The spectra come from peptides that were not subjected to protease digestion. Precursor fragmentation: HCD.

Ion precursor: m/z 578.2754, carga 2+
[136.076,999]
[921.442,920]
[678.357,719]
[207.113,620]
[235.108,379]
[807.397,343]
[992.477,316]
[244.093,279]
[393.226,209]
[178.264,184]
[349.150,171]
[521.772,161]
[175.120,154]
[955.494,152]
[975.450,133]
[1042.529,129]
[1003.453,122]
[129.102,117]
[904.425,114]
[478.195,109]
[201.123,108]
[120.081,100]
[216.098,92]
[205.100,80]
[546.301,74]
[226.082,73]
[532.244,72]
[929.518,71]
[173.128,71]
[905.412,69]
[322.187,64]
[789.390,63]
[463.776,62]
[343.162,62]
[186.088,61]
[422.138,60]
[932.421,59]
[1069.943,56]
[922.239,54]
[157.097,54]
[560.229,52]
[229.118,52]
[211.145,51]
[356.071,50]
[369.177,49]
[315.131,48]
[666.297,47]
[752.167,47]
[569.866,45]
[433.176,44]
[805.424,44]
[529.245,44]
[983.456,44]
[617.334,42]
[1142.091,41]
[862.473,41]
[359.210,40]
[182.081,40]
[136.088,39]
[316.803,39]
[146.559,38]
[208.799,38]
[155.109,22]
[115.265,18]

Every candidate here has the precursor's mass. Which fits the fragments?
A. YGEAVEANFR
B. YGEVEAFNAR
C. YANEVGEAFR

Selected: C, YANEVGEAFR. Per candidate, the matched b and y ions number 3 for A, 2 for B and 10 for C.

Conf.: high, 99%
Ions assigned: 120.081 = imm F, 129.102 = int. VG-CO, 136.076 = imm Y, 157.097 = int. VG, 175.120 = y1, 186.088 = int. AN, 201.123 = int. EV-CO, 207.113 = a2, 216.098 = int. NE-CO, 226.082 = int. NE-H2O, 229.118 = int. EV, 235.108 = b2, 244.093 = int. NE, 315.131 = int. ANE, 322.187 = y2, 343.162 = int. NEV, 349.150 = b3, 393.226 = y3, 478.195 = b4, 560.229 = b5-NH3, 678.357 = y6, 789.390 = y7-H2O, 807.397 = y7, 904.425 = y8-NH3, 921.442 = y8, 975.450 = y9-NH3, 992.477 = y9